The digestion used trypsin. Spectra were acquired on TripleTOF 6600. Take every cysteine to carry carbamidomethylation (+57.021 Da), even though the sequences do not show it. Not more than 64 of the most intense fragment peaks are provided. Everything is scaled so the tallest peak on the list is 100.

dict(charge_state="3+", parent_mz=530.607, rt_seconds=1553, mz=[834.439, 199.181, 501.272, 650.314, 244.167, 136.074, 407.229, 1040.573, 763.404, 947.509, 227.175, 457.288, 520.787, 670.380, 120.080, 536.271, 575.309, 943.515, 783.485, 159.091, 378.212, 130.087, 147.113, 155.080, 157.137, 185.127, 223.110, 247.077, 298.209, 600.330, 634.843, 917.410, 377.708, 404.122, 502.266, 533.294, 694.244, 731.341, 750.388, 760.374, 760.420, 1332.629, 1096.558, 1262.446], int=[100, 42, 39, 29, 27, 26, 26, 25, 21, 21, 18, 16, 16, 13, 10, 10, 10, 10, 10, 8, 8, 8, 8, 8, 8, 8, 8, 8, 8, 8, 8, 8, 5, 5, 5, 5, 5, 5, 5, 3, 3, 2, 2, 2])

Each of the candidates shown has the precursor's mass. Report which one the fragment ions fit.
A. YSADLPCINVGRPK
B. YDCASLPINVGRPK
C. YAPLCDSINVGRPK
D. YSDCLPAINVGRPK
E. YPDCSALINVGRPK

It is A, YSADLPCINVGRPK. The counts of b and y ions that match are 8 for A, 4 for B, 4 for C, 4 for D and 5 for E.

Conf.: very high, 99%
Ion assignments:
y1-NH3+	130.087
imm. Y	136.074
y1+	147.113
a2+	223.110
y2+	244.167
y4+	457.288
y9++	520.787
y11++	634.843
y7+	783.485
y8+	943.515
y9+	1040.573